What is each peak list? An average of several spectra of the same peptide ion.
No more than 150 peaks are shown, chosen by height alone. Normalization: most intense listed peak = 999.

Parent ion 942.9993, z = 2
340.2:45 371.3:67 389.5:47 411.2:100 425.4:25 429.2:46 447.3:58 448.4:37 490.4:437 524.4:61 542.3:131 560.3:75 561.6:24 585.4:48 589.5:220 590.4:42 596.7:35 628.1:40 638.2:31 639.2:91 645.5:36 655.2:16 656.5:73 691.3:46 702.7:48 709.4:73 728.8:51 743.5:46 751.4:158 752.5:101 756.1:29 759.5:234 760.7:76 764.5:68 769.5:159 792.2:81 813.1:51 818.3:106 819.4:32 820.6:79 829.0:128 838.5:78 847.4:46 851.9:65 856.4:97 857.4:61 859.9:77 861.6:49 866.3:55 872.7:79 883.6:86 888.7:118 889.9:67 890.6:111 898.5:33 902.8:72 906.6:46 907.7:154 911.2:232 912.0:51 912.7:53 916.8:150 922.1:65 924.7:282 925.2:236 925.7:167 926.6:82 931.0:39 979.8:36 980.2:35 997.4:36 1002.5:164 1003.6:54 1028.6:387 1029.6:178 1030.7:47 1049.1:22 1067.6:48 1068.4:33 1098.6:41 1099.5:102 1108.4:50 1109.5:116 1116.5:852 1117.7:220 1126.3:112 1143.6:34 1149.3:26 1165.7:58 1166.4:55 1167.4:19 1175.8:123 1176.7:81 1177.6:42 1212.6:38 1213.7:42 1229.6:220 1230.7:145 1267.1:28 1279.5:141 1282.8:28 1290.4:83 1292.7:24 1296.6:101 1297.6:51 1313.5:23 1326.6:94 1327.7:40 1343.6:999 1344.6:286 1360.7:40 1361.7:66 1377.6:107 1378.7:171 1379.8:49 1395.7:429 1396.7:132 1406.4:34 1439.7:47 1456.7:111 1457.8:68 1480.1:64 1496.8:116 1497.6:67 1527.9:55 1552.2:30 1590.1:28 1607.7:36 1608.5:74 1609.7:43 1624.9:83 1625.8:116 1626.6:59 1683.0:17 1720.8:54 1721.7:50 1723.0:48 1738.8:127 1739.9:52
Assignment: EVEAININNEGLVTEIK
How sure: 0.99
Modifications: none | Formula: C81H137N21O30 | Bonds covered: 14 of 16 | Protein match: Structural maintenance of chromosomes protein 4 (cut3, P41004) | Residues: 904-920 | Protein's organism: Schizosaccharomyces pombe | Residues the ladder does not order: E1-V2, G11-L12
Peak annotations: 340.2 = b3-H2O, 371.3 = y3-H2O, 411.2 = b4-H2O, 429.2 = b4, 490.4 = y4, 524.4 = b5-H2O, 542.3 = b5, 589.5 = y5, 590.4 = y5 isotope, 638.2 = b6-H2O, 639.2 = b6-NH3, 656.5 = b6, 751.4 = b7-H2O, 759.5 = y7, 769.5 = b7, 829.0 = y15++, 883.6 = b8, 888.7 = y8, 997.4 = b9, 1002.5 = y9, 1003.6 = y9 isotope, 1099.5 = y10-NH3, 1109.5 = b10-NH3, 1116.5 = y10, 1117.7 = y10 isotope, 1126.3 = b10, 1165.7 = b11-H2O, 1229.6 = y11, 1230.7 = y11 isotope, 1279.5 = b12-NH3, 1296.6 = b12, 1297.6 = b12 isotope, 1326.6 = y12-NH3, 1327.7 = y12-NH3 isotope, 1343.6 = y12, 1344.6 = y12 isotope, 1377.6 = b13-H2O, 1378.7 = b13-NH3, 1379.8 = b13-NH3 isotope, 1395.7 = b13, 1396.7 = b13 isotope, 1456.7 = y13, 1457.8 = y13 isotope, 1496.8 = b14, 1527.9 = y14, 1607.7 = b15-H2O, 1625.8 = b15, 1720.8 = b16-H2O, 1721.7 = b16-H2O isotope, 1738.8 = b16, 1739.9 = b16 isotope

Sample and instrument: Organism of origin: Schizosaccharomyces pombe. Fragmentation technique: CID. Fragment tolerance: 0.5 m/z.